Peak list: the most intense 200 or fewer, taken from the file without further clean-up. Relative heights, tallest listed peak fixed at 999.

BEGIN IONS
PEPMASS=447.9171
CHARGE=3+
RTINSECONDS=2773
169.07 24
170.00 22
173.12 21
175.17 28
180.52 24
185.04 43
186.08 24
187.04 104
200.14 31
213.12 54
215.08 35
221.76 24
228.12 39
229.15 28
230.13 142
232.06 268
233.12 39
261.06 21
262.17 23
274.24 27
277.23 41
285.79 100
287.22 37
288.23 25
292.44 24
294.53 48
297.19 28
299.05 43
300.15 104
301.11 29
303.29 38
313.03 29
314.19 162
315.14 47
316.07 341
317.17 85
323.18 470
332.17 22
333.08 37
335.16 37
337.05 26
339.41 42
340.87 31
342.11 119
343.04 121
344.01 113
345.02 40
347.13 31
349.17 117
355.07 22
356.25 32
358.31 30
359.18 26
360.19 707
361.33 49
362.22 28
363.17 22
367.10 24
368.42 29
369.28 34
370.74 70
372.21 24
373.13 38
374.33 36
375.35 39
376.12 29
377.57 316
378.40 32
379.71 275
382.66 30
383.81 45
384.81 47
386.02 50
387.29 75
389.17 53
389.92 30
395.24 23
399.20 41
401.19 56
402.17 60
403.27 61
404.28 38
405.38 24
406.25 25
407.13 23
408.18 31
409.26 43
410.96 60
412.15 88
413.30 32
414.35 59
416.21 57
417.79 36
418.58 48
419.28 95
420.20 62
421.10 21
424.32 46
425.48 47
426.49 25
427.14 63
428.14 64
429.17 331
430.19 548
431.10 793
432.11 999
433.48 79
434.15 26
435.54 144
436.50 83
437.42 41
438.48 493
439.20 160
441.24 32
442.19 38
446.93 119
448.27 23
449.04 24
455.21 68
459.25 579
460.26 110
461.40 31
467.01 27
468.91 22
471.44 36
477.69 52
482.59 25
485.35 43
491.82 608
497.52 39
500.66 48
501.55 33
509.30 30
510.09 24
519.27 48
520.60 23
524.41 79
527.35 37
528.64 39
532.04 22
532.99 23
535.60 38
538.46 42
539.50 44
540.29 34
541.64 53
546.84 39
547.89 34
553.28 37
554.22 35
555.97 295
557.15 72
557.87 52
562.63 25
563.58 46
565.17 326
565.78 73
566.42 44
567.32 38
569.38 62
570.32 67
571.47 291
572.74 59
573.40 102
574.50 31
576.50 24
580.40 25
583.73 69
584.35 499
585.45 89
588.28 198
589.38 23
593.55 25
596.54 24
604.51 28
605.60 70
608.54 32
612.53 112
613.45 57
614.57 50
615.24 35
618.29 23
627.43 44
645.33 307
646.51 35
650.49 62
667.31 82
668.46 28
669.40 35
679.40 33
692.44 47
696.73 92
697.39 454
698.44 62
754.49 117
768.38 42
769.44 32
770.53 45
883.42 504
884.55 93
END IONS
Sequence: IVEIEIGEVQGR
Probability: 0.99
Mass error: -0.4 ppm
Precursor neutral mass: 1340.729 Da
Peaks accounted for: 232.06 y2 | 360.19 y3 | 459.25 y4 | 230.13 y4++ | 588.28 y5 | 645.33 y6 | 323.18 y6++ | 379.71 y7++ | 565.17 y10++ | 213.12 b2 | 697.39 b6 | 349.17 b6++ | 754.49 b7 | 377.57 b7++ | 883.42 b8 | 491.82 b9++ | 555.97 b10++ | 314.19 a3 or y6-H2O++ | 342.11 b3 or y3-H2O | 584.35 b5 or b11++ | 361.33 y3 iso1 | 460.26 y4 iso1 | 589.38 y5 iso1 | 646.51 y6 iso1 | 698.44 b6 iso1 | 884.55 b8 iso1

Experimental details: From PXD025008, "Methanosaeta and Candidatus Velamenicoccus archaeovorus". Conditions of this sample: run type: fraction series; organism: Methanosaeta and Candidatus Velamenicoccus archaeovorus (enrichment culture); material: cells; medium: methanogenic medium with limonene as carbon source; extract: 10 000 S pellet (10kS cells); fraction: gel slice 02. Digested with trypsin. Spectra were recorded on LTQ Orbitrap Velos using CID fragmentation. MS2 resolution: low (0.5 m/z tolerance).